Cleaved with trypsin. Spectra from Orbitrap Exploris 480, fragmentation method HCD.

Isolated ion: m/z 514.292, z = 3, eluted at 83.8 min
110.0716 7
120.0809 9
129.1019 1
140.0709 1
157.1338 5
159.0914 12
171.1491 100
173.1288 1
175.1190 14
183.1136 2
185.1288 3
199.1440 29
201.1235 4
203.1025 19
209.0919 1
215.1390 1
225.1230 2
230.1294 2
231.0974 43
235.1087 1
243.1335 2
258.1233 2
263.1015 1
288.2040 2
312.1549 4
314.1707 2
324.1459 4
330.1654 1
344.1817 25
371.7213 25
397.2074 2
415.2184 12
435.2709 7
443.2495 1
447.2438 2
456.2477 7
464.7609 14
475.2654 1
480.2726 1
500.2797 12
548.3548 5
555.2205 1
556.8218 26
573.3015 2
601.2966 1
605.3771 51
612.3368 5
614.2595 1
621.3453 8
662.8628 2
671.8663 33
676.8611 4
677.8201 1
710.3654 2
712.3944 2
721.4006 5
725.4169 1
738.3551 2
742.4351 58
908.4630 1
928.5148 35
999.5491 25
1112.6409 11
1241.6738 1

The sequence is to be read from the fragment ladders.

The precursor sits at m/z 514.292 with charge 3+, so the neutral mass is 1539.854 Da.

y series from the C-terminal end, starting value H2O + H+ (19.018):
y1 175.1190: +156.1012 = R
y2 288.2040: +113.0850 = L/I
y3 435.2709: +147.0669 = F
y4 548.3548: +113.0839 = L/I
y5 605.3771: +57.0223 = G
y6 742.4351: +137.0580 = H
y7 928.5148: +186.0797 = W
y8 999.5491: +71.0343 = A
y9 1112.6409: +113.0918 = L/I
y10 1241.6738: +129.0329 = E
Last y ion to MH+: 299.19 = a gap, left open

Result: {299.19}ELAWHGLFLR, incomplete where a mass is shown. Mass does not tell L from I, so L stands for either.

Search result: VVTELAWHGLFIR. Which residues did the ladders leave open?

299.19 = VVT (calculated 299.185)
Its calculated mass is 1539.856 Da, and the precursor gives 1539.854.

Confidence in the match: 99%
Explained peaks: [(175.1190, "y1"), (288.2040, "y2"), (435.2709, "y3"), (548.3548, "y4"), (605.3771, "y5"), (742.4351, "y6"), (371.7213, "y6^2+"), (928.5148, "y7"), (464.7609, "y7^2+"), (999.5491, "y8"), (500.2797, "y8^2+"), (1112.6409, "y9"), (556.8218, "y9^2+"), (1241.6738, "y10"), (621.3453, "y10^2+"), (671.8663, "y11^2+"), (721.4006, "y12^2+"), (199.1440, "b2"), (456.2477, "y7-NH3^2+"), (612.3368, "y10-H2O^2+"), (662.8628, "y11-H2O^2+"), (712.3944, "y12-H2O^2+"), (171.1491, "a2"), (157.1338, "LA-CO internal"), (173.1288, "VT-CO internal"), (183.1136, "VT-H2O internal"), (185.1288, "LA internal"), (201.1235, "VT internal"), (203.1025, "TE-CO internal"), (215.1390, "EL-CO internal"), (225.1230, "EL-H2O internal"), (230.1294, "AW-CO internal"), (231.0974, "TE internal"), (243.1335, "EL internal"), (258.1233, "AW internal"), (312.1549, "VTE-H2O internal"), (314.1707, "ELA internal"), (324.1459, "WH internal"), (330.1654, "VTE internal"), (344.1817, "TEL internal"), (415.2184, "TELA internal"), (443.2495, "VTEL internal"), (110.0716, "Imm-H"), (120.0809, "Imm-F"), (159.0914, "Imm-W")]